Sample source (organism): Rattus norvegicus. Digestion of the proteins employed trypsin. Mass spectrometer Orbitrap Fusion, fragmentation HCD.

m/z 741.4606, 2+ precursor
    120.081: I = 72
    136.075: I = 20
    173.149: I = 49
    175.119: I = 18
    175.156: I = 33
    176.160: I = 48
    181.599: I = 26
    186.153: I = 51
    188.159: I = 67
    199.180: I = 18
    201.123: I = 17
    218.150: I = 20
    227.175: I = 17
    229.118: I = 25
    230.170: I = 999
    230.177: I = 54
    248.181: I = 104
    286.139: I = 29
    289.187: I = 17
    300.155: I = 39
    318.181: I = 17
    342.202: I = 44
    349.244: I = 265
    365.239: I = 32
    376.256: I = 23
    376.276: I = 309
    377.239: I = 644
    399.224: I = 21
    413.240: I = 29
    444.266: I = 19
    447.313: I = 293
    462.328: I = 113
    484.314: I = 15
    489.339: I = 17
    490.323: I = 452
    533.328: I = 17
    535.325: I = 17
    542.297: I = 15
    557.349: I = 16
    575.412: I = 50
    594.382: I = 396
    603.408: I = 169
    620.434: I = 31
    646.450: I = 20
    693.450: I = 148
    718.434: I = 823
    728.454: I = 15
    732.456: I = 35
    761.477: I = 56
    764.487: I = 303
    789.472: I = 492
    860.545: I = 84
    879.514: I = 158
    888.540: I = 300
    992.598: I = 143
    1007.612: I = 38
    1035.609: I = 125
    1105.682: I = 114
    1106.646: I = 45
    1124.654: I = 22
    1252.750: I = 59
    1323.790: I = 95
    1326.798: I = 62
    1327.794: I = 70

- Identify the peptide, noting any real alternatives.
  [TMT6plex]-FLLDAVFAK[TMT6plex]
ID confidence: 99%

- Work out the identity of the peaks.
  120.081 = imm. F, 199.180 = int LL-CO, 201.123 = int LD-CO, 227.175 = int LL, 229.118 = int LD, 230.170 = cleaved tag, 286.139 = int DAV, 300.155 = int LDA, 318.181 = int AVF, 342.202 = int LLD, 349.244 = a1, 376.276 = y1, 377.239 = b1, 399.224 = int LDAV, 413.240 = int LLDA, 447.313 = y2, 462.328 = a2, 490.323 = b2, 575.412 = a3, 594.382 = y3, 603.408 = b3, 693.450 = y4, 718.434 = b4, 732.456 = prec-H2O(2+), 761.477 = a5, 764.487 = y5, 789.472 = b5, 860.545 = a6, 879.514 = y6, 888.540 = b6, 992.598 = y7, 1007.612 = a7, 1035.609 = b7, 1105.682 = y8, 1106.646 = b8

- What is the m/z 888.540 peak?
  m/z 888.540 is b6: the first 6 residues (FLLDAV), charge 1+.

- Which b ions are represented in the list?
  b1, b2, b3, b4, b5, b6, b7 and b8.

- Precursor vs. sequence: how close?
  The error is +0.5 ppm, given a calculated m/z of 741.4602.